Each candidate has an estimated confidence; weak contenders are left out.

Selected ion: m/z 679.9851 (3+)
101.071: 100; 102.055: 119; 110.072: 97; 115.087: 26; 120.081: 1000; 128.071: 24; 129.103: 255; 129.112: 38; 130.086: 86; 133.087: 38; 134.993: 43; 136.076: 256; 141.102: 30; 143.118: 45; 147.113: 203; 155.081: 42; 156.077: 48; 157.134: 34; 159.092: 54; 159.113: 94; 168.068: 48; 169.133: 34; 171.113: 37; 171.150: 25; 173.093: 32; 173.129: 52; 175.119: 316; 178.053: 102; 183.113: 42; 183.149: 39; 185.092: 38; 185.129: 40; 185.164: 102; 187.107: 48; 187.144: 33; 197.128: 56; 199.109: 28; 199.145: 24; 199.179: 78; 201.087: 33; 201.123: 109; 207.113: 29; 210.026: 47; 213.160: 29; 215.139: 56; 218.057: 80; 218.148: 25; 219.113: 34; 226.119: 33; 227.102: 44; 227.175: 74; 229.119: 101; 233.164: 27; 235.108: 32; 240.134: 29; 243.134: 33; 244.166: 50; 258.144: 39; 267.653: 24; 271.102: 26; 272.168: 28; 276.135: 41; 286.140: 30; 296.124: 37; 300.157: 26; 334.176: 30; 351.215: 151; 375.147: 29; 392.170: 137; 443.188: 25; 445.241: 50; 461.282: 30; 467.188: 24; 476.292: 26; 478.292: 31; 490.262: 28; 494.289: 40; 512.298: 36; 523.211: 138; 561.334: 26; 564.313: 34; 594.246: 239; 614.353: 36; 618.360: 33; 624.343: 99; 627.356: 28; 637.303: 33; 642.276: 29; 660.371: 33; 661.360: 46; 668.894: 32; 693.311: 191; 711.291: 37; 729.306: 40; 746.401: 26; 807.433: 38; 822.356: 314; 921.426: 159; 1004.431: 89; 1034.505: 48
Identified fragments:
175.119	y1
392.170	y3
523.211	y4
594.246	y5
693.311	y6
822.356	y7
921.426	y8
1034.505	y9
642.276	b6
729.306	b7
1004.431	b9
375.147	y3-17
711.291	b7-18
101.071	a1
300.157	internal EVA
102.055	immonium E
120.081	immonium F
129.112	immonium R
Potential peptides:
  QAESPESFQLVEVAMGC[Carbamidomethyl]R, 0.99
Modified residues: carbamidomethylation on C17
Chemical formula: C85H136N24O30S2
Calculated monoisotopic mass: 2036.9296 Da
Bond coverage: 10 of 17
Measured neutral mass: 2036.933 Da
Residues the ladder does not order: Q1-E6, F8-Q9, G16-C17

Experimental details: The sample material stems from Homo sapiens. Experimental condition: material: colon tissue; method: LC-MS/MS, Q Exactive HF. The proteins had been digested by trypsin. Fragmentation method: HCD.